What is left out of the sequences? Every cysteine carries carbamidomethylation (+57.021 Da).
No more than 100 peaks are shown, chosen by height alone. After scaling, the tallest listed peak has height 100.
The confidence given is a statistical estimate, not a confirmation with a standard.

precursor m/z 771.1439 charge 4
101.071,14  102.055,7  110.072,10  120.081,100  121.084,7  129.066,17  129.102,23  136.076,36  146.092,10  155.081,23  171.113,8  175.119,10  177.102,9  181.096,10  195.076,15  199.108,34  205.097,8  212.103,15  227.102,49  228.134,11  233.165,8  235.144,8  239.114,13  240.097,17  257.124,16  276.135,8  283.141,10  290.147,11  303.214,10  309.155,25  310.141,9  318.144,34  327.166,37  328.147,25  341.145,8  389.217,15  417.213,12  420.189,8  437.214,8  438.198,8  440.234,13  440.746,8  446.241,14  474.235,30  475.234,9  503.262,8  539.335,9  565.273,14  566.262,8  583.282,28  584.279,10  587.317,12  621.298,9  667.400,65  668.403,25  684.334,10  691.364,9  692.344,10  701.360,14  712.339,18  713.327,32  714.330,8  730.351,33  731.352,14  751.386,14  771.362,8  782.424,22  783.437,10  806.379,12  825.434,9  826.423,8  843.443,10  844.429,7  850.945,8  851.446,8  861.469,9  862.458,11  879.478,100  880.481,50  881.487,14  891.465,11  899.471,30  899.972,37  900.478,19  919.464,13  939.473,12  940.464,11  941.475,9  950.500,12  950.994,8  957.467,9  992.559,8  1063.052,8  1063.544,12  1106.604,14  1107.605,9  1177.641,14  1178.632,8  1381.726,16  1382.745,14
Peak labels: y2 +RK 303.214; y4 +VH 539.335; y5 +Q 667.400; y6 +N[+0.9840] 782.424; y7 +P 879.478; y8 +L 992.559; y9 +N 1106.604; y10 +A 1177.641; y12 +GF 1381.726; y12 2+ 691.364; y15 2+ +GYV 850.945; y16 2+ +P 899.471; y19 2+ +PET 1063.052; b2 +QQ 257.124; b5 +PTQ 583.282; b6 +F 730.351; b7 +I 843.443; b8 +N 957.467; y1-H2O 129.102; y7-NH3 862.458; b2-H2O 239.114; b2-NH3 240.097; b4-H2O 437.214; b4-NH3 438.198; b5-H2O 565.273; b5-NH3 566.262; b6-H2O 712.339; b6-NH3 713.327; b7-H2O 825.434; b8-H2O 939.473; a1 101.071; PG internal 155.081; PT-CO internal 171.113; GF-CO internal 177.102; PT-H2O internal 181.096; PT internal 199.108; GF internal 205.097; NP internal 212.103; PE internal 227.102; IN internal 228.134; QF internal 276.135; QPT-H2O internal 309.155; PET-H2O internal 310.141; PGY internal 318.144; QPT internal 327.166; PET internal 328.147; NPE internal 341.145; QFI internal 389.217; PGYV internal 417.213; FANL internal 446.241; PTQF internal 474.235; QFIN internal 503.262; PTQFI internal 587.317; PGYVGF internal 621.298; PTQFIN internal 701.360; Imm-E 102.055; Imm-H 110.072; Imm-F 120.081; Imm-Y 136.076; Imm-F 13C 121.084; PTQF internal 13C 475.234; y5 13C 668.403; b6-NH3 13C 714.330; b6 13C 731.352; y15 2+ 13C 851.446; y7 13C 880.481; y7 13C2 881.487; y16 2+ 13C 899.972; y16 2+ 13C2 900.478; y9 13C 1107.605
Top candidate: QQPTQFINPETPGYVGFANLPN[+0.9840]QVHRK
Est. probability: 0.80
Next best: QQPTQFINPETPGYVGFANLPNQ[+0.9840]VHRK, 0.15
These differ only in where the modification sits.
Species: Homo sapiens; Precursor neutral mass: 3080.546 Da

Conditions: The sample was taken from Homo sapiens. The peptides come from proteins digested with trypsin. Fragment ions were generated by HCD.